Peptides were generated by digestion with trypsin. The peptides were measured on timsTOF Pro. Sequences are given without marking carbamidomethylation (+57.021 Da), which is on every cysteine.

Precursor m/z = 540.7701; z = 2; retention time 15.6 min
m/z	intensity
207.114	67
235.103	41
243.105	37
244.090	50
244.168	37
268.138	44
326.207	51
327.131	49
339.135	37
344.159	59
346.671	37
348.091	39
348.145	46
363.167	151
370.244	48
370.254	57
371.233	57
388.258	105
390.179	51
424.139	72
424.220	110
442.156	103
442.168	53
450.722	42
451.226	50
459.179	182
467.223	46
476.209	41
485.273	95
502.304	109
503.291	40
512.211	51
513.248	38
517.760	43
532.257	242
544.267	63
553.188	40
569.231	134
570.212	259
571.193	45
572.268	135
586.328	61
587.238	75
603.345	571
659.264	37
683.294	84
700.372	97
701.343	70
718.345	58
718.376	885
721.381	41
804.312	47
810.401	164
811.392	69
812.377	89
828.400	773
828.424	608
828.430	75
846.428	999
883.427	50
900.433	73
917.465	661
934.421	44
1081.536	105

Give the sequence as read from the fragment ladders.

Given a precursor m/z of 540.7701 and a charge of 2+, the neutral mass equals 1079.526 Da.

In the y series, reading runs from the C-terminus and begins at water plus a proton (19.018):
y? 388.258: +369.240 = an unresolved gap
y? 502.304: +114.046 = N
y? 603.345: +101.041 = T
y? 718.376: +115.031 = D
y? 846.428: +128.052 = Q
y? 917.465: +71.037 = A
From the end of the y ladder to the whole peptide (MH+): 163.07 = Y

We read the b series from the N-terminus, starting from a proton (1.007):
b? 363.167: +362.160 = an unresolved gap
b? 934.421: +571.254 = an unresolved gap
From the last b ion up to MH+ less water: 128.10 = K

Joining the ladders at b 934.421 and y 388.258: 241.14 = a gap that could be L/I + Q

The steps fix YAQDTN[241.14 Da]K, where a mass stands for residues that they leave open.

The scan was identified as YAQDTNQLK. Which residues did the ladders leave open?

241.14 = QL (calculated 241.143)
Calculated mass 1079.525 Da; observed 1079.526 Da.

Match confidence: confident, 99%
Identified fragments: 846.428 y7 | 718.376 y6 | 917.465 y8 | 828.424 y7-H2O | 603.345 y5 | 532.257 precursor-NH3^2 | 459.179 int QDTN | 363.167 b3 | 502.304 y4 | 388.258 y3 | 700.372 y6-H2O | 485.273 y4-NH3 | 900.433 y8-NH3 | 701.343 y6-NH3 | 207.114 a2 | 586.328 y5-NH3 | 344.159 int TNQ | 371.233 y3-NH3 | 370.244 y3-H2O | 804.312 b7-NH3 | 934.421 b8 | 450.722 y8-NH3^2